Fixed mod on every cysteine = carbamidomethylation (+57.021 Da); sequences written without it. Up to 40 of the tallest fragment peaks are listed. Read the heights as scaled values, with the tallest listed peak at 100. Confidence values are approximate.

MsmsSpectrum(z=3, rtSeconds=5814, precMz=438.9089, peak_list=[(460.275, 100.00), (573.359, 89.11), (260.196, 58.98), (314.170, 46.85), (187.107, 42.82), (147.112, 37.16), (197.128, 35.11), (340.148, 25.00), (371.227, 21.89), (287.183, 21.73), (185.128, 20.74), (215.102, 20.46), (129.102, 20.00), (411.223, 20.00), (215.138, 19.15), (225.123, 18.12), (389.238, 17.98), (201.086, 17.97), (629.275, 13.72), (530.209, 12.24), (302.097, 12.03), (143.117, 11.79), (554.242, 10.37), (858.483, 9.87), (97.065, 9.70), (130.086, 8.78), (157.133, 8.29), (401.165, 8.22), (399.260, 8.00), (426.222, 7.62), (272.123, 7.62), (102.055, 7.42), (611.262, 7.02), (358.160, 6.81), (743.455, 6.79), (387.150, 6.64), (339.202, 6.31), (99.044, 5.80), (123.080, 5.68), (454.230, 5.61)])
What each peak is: 102.055 (a1); 129.102 (y1-H2O); 130.086 (y1-NH3); 147.112 (y1); 157.133 (int. IA-CO); 185.128 (int. IA); 187.107 (int. DV-CO); 201.086 (int. AE); 215.102 (int. DV); 215.138 (a2); 225.123 (b2-H2O); 260.196 (y2); 272.123 (int. VDG); 287.183 (y5²⁺); 314.170 (int. IAE); 340.148 (b3-H2O); 358.160 (b3); 371.227 (y3-H2O); 387.150 (int. DVDG); 389.238 (y3); 460.275 (y4); 554.242 (b5-H2O); 573.359 (y5); 611.262 (b6-H2O); 629.275 (b6); 858.483 (y8)
Likeliest peptide: ELDVDGIIAEIK (prob. 99%)
Modified residues: none
Monoisotopic mass: 1313.7078 Da
Precursor error: -2.3 ppm
Share of listed intensity explained: 81%
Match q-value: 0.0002
Organism: Homo sapiens

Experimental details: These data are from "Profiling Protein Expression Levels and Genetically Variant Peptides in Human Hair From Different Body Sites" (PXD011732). Sample source (organism): Homo sapiens. Proteins were cut into peptides with trypsin. Instrument = Q Exactive; fragmentation = HCD.